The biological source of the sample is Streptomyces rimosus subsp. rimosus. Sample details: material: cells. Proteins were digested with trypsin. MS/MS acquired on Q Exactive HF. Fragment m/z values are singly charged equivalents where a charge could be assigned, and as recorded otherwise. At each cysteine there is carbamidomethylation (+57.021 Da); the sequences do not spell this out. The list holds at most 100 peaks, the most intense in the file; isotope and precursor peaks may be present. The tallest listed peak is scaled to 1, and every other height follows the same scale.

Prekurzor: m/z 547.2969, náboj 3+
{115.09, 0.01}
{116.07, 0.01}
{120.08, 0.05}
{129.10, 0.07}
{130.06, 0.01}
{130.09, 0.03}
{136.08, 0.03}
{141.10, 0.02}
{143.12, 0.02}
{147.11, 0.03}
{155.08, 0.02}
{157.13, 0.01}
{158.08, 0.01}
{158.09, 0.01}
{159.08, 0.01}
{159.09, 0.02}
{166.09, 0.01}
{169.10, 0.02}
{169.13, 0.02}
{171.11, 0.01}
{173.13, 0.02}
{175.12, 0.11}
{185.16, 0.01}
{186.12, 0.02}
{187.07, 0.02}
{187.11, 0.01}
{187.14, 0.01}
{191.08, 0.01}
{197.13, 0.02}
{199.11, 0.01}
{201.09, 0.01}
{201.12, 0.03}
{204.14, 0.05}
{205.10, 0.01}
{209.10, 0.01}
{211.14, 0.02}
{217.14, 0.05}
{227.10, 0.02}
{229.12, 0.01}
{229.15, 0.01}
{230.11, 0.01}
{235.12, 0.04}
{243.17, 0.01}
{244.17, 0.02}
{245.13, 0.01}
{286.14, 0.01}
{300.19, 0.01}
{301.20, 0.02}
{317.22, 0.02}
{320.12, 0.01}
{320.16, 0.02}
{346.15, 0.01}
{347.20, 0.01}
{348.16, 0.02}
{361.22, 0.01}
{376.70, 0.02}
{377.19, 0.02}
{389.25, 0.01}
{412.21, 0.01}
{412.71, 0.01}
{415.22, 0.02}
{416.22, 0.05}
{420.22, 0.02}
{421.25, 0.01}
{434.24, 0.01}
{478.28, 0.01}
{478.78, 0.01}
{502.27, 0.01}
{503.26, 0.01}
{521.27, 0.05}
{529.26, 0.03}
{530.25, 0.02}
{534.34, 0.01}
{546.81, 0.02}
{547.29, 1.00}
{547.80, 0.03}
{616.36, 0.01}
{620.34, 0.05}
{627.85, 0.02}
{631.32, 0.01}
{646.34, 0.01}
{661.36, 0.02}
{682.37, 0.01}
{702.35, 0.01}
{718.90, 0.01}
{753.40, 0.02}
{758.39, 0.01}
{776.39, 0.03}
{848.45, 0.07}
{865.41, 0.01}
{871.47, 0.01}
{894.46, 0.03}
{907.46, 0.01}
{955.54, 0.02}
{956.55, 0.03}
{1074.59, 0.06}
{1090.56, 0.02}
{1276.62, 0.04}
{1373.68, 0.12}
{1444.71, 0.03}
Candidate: HALVLSNDGLVTSASR
Match confidence: 90%
Mods: none; Calculated mass: 1638.8689 Da; Error: -0.0 ppm; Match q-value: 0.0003; From protein: Roadblock/LC7 domain protein (SRIMR7_04630, A0ABY3YV92); Location: 23-38; Observed mass: 1638.869 Da; Stretches of unproven order: H1-A2, L3-V4, S6-G9, S13-S15
What each peak is:
m/z 175.12: y1
m/z 420.22: y4
m/z 521.27: y5
m/z 620.34: y6
m/z 209.10: b2
m/z 421.25: b4
m/z 534.34: b5
m/z 907.46: b9
m/z 158.09: y1-NH3
m/z 245.13: y2-NH3
m/z 503.26: y5-H2O
m/z 502.27: b10-NH3++